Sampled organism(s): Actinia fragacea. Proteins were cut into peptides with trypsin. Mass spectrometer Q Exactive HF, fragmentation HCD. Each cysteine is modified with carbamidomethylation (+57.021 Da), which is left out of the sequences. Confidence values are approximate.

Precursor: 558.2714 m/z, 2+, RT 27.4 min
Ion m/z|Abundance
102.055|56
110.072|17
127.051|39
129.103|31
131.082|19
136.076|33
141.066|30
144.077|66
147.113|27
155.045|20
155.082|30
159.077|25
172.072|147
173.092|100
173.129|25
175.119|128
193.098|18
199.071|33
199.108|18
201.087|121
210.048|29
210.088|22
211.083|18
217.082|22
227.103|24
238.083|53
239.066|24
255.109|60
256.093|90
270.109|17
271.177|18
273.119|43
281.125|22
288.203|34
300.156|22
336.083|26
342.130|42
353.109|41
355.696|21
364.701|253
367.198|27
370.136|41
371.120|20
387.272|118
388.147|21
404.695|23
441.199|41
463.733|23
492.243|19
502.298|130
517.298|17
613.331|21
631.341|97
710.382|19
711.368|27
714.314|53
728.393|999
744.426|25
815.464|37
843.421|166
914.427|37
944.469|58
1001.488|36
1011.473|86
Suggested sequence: NGTDPEDVIR
Chance of being right: 99%
Mods: none
Formula: C45H74N14O19
Calculated monoisotopic mass: 1114.5255 Da
Precursor mass error: +2.5 ppm
Cleavages seen: 9 of 9
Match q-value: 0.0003
Neutral mass: 1114.528 Da
Order not shown by the fragments: none
Assignments: {"102.055": "immonium E", "131.082": "internal GT-CO", "141.066": "internal GT-H2O", "144.077": "a2", "155.045": "b2-NH3", "159.077": "internal GT", "172.072": "b2", "175.119": "y1", "199.071": "internal TD-H2O", "199.108": "internal PE-CO", "217.082": "internal TD", "227.103": "internal PE", "255.109": "b3-H2O", "256.093": "b3-NH3", "271.177": "y2-NH3", "273.119": "b3", "288.203": "y2", "342.130": "internal DPE", "355.696": "y6-H2O^2", "364.701": "y6^2", "370.136": "b4-H2O", "371.120": "b4-NH3", "387.272": "y3", "388.147": "b4", "441.199": "internal PEDV", "463.733": "y8-H2O^2", "492.243": "y9-H2O^2", "502.298": "y4", "613.331": "y5-H2O", "631.341": "y5", "710.382": "y6-H2O", "711.368": "y6-NH3", "728.393": "y6", "843.421": "y7", "944.469": "y8", "1001.488": "y9"}